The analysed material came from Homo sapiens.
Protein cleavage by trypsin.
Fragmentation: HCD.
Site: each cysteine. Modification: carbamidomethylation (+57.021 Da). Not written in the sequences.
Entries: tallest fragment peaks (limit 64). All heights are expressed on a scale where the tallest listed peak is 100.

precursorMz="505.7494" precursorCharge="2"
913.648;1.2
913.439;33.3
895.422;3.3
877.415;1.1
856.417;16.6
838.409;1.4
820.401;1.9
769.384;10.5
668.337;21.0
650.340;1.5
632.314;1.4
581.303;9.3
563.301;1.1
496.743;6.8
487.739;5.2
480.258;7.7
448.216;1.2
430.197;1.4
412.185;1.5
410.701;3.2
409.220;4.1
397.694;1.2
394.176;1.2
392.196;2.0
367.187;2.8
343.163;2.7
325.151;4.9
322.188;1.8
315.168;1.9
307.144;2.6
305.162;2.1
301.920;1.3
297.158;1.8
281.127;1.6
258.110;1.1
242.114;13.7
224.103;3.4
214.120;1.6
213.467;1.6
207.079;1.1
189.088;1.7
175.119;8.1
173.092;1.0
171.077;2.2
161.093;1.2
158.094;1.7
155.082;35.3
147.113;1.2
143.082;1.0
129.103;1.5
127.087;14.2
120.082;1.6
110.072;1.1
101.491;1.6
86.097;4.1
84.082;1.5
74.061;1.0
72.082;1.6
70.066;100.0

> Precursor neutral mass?
That works out to 1009.484 Da: (m/z − 1.00728) × 2.

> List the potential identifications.
PGSTSTASFR, probability 0.99

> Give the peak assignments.
70.066 Imm-P | 74.061 Imm-T | 120.082 Imm-F | 127.087 a2 | 155.082 b2 | 158.094 y1-NH3 | 161.093 internal ST-CO | 171.077 internal ST-H2O | 173.092 internal TA | 175.119 y1 | 189.088 internal ST | 214.120 a3 | 224.103 b3-H2O | 242.114 b3 | 305.162 y2-NH3 | 315.168 a4 | 322.188 y2 | 325.151 b4-H2O | 343.163 b4 | 392.196 y3-NH3 | 409.220 y3 | 412.185 b5-H2O | 430.197 b5 | 448.216 y9-H2O++ | 480.258 y4 | 496.743 p-H2O++ | 581.303 y5 | 668.337 y6 | 769.384 y7 | 838.409 y8-H2O | 856.417 y8 | 895.422 y9-H2O | 913.439 y9

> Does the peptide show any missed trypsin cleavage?
None.

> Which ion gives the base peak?
m/z 70.066 corresponds to Imm-P, i.e. the immonium ion of proline.

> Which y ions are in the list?
y1, y2, y3, y4, y5, y6, y7, y8 and y9.

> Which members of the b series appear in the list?
b2, b3, b4 and b5.